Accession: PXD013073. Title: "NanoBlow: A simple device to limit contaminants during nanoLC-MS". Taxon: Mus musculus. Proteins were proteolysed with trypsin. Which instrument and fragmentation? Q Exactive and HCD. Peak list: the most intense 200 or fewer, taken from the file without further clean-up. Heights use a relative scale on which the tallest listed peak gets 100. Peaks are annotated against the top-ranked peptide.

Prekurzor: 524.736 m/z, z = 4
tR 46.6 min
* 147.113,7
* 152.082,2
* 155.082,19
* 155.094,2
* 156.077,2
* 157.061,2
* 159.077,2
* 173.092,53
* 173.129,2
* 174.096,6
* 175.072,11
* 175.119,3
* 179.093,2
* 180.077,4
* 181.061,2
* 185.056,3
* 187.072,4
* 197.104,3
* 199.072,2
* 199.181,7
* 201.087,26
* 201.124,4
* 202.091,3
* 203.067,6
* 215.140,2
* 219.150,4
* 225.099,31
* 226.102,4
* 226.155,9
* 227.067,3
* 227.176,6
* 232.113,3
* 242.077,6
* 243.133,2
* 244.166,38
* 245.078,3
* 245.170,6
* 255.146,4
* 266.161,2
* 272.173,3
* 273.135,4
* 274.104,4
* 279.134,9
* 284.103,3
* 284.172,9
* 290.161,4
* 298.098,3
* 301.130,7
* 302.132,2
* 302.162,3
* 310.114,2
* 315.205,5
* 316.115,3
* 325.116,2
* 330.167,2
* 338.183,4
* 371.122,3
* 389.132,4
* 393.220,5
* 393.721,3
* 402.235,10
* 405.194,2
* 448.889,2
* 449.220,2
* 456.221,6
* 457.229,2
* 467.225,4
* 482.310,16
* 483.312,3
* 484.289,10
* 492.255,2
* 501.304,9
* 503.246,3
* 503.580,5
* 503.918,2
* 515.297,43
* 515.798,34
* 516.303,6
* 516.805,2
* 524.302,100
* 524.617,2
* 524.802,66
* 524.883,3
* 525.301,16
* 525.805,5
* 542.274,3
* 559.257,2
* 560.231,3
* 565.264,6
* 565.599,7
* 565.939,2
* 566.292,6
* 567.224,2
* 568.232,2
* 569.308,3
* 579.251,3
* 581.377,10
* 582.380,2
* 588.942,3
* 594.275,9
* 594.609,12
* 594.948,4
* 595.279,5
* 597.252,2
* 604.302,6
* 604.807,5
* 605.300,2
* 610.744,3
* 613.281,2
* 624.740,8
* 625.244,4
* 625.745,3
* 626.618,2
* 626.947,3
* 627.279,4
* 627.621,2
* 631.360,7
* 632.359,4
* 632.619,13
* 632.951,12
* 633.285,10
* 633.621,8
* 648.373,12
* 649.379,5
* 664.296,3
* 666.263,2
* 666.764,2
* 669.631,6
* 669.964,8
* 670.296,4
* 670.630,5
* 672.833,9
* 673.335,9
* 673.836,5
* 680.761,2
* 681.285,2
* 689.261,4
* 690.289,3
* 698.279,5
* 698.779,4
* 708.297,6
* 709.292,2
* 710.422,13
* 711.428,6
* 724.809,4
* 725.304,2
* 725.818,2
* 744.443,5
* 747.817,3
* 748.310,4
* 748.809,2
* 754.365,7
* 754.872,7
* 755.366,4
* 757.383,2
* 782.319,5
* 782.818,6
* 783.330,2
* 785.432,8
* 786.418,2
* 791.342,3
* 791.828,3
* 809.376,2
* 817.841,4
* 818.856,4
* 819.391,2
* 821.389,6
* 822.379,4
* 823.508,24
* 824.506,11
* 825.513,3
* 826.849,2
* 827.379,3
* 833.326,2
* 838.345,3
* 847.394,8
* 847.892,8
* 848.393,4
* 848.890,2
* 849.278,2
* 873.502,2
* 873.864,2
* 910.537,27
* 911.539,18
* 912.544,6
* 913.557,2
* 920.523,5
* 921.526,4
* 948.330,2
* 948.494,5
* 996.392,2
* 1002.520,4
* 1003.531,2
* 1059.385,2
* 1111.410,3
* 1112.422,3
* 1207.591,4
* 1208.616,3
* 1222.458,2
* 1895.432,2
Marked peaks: y1 = 147.113, a2 = 173.092, a2 13C = 174.096, b2 = 201.087, b2 13C = 202.091, y2-H2O = 226.155, y2 = 244.166, y2 13C = 245.170, int SGE = 274.104, y3 = 315.205, b3 = 316.115, int EDSG = 389.132, y7++ = 393.220, y7++ 13C = 393.721, y4 = 402.235, y11+++ = 448.889, y11+++ 13C = 449.220, y5 = 501.304, y12+++ = 503.246, y12+++ 13C = 503.580, y12+++ 13C2 = 503.918, int YHC(cam)V = 560.231, y14+++ = 565.264, y14+++ 13C = 565.599, y14+++ 13C2 = 565.939, y15+++ = 594.275, y15+++ 13C = 594.609, y15+++ 13C2 = 594.948, y15+++ 13C3 = 595.279, y10++ = 604.302, y10++ 13C = 604.807, y16+++ = 632.619, y16+++ 13C = 632.951, y16+++ 13C2 = 633.285, y16+++ 13C3 = 633.621, y6 = 648.373, y6 13C = 649.379, y11++ = 672.833, y11++ 13C = 673.335, y11++ 13C2 = 673.836, y12++ = 754.365, y12++ 13C = 754.872, y7 = 785.432, y14++ = 847.394, y14++ 13C = 847.892, y14++ 13C2 = 848.393, y14++ 13C3 = 848.890, y8 = 948.494, y10 = 1207.591
Candidate: AEDSGEYHC(cam)VYHFVSAPK, probability 0.99
Calculated monoisotopic mass: 2094.9105 Da | Intensity explained: 31% | Backbone bonds with an ion: 14 of 17 | Observed mass: 2094.915 Da | Order not shown by the fragments: A1-E2, G5-E6, C9-V10